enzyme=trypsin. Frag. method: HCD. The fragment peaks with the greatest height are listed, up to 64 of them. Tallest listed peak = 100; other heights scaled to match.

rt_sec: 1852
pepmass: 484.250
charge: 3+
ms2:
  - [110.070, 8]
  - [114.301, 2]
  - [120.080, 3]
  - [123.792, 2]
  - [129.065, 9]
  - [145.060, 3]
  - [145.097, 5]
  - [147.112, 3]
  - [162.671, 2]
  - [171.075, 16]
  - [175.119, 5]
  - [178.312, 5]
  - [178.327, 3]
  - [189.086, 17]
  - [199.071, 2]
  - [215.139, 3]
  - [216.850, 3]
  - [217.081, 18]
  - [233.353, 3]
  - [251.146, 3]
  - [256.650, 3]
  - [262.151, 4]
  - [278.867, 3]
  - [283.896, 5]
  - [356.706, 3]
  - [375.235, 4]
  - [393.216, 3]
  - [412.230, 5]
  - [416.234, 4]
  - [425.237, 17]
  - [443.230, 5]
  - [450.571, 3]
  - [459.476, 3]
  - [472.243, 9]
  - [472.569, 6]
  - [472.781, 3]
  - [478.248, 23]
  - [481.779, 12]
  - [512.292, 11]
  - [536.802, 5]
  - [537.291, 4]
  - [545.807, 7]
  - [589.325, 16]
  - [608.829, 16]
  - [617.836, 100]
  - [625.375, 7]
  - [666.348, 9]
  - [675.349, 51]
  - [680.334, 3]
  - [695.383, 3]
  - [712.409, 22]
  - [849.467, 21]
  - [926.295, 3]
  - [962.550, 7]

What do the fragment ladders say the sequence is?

The precursor ion (m/z 484.250, charge 3+) has a neutral mass of 1449.728 Da.

From a start of water plus a proton (19.018), the y ions read from the C-terminal end:
y1 175.119: +156.101 = R
y2 262.151: +87.032 = S
y3 375.235: +113.084 = L/I
y4 512.292: +137.057 = H
y5 625.375: +113.083 = L/I
y6 712.409: +87.034 = S
y7 849.467: +137.058 = H
y8 962.550: +113.083 = L/I
Whole peptide (MH+) minus the last y ion: 488.19 = unidentified residues

What the steps support is [488.19 Da]LHSLHLSR; they leave the rest open. Any L could be I.

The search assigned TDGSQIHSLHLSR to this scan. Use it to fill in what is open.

Gap 488.19 -> TDGSQ (488.187)
Its calculated mass is 1449.732 Da, and the precursor gives 1449.728.

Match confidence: 99%
Fragment matches: 110.070 immonium H, 145.060 internal-GS, 175.119 y1, 189.086 a2, 199.071 b2-H2O, 217.081 b2, 256.650 y4^2, 262.151 y2, 356.706 y6^2, 375.235 y3, 393.216 y10^3, 416.234 y7-H2O^2, 425.237 y7^2, 450.571 y12^3, 478.248 precursor-H2O^3, 481.779 y8^2, 512.292 y4, 536.802 y9-H2O^2, 537.291 y9-NH3^2, 545.807 y9^2, 589.325 y10^2, 608.829 y11-H2O^2, 617.836 y11^2, 625.375 y5, 666.348 y12-H2O^2, 675.349 y12^2, 695.383 y6-NH3, 712.409 y6, 849.467 y7, 962.550 y8